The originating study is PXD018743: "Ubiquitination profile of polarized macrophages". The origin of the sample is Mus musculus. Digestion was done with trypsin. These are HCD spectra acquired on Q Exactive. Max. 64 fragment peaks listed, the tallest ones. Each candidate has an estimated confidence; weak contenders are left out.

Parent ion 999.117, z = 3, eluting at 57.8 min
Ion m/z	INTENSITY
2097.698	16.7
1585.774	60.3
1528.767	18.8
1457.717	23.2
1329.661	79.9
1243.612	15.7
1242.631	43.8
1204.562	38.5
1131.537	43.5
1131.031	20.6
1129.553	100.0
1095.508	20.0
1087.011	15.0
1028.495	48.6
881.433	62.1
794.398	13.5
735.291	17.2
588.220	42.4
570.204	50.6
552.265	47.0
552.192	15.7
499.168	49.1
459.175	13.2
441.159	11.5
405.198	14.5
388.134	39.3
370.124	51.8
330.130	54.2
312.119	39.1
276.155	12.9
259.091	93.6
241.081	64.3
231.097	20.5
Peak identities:
231.097,a2
241.081,b2-H2O
259.091,b2
276.155,y2
312.119,internal-EEA-H2O
330.130,internal-EEA
370.124,b3-H2O
388.134,b3
405.198,y3
499.168,b4-H2O
552.265,y4
570.204,b5-H2O
588.220,b5
735.291,b6
794.398,y5
881.433,y6
1028.495,y7
1087.011,y19-NH3++
1095.508,y19++
1129.553,y8
1131.031,y20++
1131.537,y20++ M+1
1204.562,y21++
1242.631,y9
1329.661,y10
1457.717,y11
1528.767,y12
1585.774,y13
ID: EEEEAFASSQSSQGAQSLTFSK(gg)FEEK
Confidence in the match: confident
Modifications: a diglycine remnant of ubiquitin on K22
Elemental formula: C127H191N33O51
Calculated mass: 2994.3367 Da
Explained intensity: 94%
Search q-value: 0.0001
From protein: Rab5 GDP/GTP exchange factor (Rabgef1, Q9JM13)
Position in protein: 64-89
Organism: Mus musculus
Measured neutral mass: 2994.329 Da
Order taken from the database: E4-A5, S8-Q13, E25-K26